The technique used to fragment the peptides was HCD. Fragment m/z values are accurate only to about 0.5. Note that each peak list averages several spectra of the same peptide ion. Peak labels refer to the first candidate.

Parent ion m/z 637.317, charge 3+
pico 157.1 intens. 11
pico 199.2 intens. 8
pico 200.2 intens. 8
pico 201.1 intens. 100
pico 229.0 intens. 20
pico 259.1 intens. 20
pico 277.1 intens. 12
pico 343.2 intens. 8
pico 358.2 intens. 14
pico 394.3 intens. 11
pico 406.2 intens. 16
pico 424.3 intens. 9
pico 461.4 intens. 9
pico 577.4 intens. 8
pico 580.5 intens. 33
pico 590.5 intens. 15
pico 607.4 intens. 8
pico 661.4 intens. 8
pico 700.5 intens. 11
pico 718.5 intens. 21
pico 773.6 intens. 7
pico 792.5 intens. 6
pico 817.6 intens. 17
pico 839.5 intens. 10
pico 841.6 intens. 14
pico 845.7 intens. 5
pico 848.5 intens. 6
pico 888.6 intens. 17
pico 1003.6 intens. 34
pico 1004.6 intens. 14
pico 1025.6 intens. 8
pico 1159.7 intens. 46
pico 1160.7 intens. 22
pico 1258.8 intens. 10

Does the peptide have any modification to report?
Yes, the peptide bears oxidation on M4.

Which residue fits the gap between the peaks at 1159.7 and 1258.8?
Observed 99.1, residue mass 99.1, matched to valine (V).

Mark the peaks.
461.4 y3, 590.5 y4, 718.5 y5, 817.6 y6, 888.6 y7, 1003.6 y8, 1159.7 y10, 580.5 y10^2+, 1258.8 y11, 841.6 y14^2+, 358.2 b3, 700.5 y5-18, 201.1 a2, 1004.6 y8 iso1, 1160.7 y10 iso1

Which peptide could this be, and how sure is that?
DLEM[+15.9949]FVGVDAVQEWKK, 99%

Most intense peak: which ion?
It is a2 at m/z 201.1: the first 2 residues (DL), charge 1+, minus CO.

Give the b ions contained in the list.
b3.

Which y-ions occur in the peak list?
y3, y4, y5, y6, y7, y8, y10, y11 and y14.